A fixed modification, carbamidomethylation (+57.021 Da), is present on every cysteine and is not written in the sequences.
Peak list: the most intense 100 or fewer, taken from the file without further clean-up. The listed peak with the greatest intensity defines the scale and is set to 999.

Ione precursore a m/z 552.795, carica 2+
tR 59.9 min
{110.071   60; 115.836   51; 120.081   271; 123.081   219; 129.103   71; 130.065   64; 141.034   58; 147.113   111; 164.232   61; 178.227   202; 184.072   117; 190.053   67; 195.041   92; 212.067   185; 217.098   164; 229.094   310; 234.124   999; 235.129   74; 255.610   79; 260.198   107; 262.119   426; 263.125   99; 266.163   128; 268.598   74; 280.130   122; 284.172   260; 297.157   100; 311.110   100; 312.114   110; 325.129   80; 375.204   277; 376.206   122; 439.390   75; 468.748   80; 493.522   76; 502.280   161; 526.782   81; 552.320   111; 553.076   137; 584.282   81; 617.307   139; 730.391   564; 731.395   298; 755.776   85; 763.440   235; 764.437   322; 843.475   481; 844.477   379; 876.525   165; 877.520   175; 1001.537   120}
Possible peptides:
1) NFILDAFHK 0.99
Mods: none; Monoisotopic mass: 1103.5764 Da; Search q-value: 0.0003; Organism: Plasmodium berghei; Measured neutral mass: 1103.575 Da
Fragment matches: immonium H 110.071, immonium F 120.081, y1-18 129.103, y1 147.113, a2 234.124, a2 M+1 235.129, b2 262.119, b2 M+1 263.125, y2-18 266.163, y2 284.172, b3 375.204, b3 M+1 376.206, y4 502.280, y5 617.307, y6 730.391, y6 M+1 731.395, y7 843.475, y7 M+1 844.477

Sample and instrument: Derived from Plasmodium berghei ANKA. Proteins separated by SDS-PAGE, 180-220 kDa band excised, in-gel trypsin digestion, TiO2 then Fe-NTA phosphopeptide enrichment; nanoLC C18 90 min gradient, Orbitrap Fusion Lumos DDA with HCD. Recorded for this sample: strain: ANKA. The protease here was trypsin. Which instrument? Orbitrap Fusion Lumos.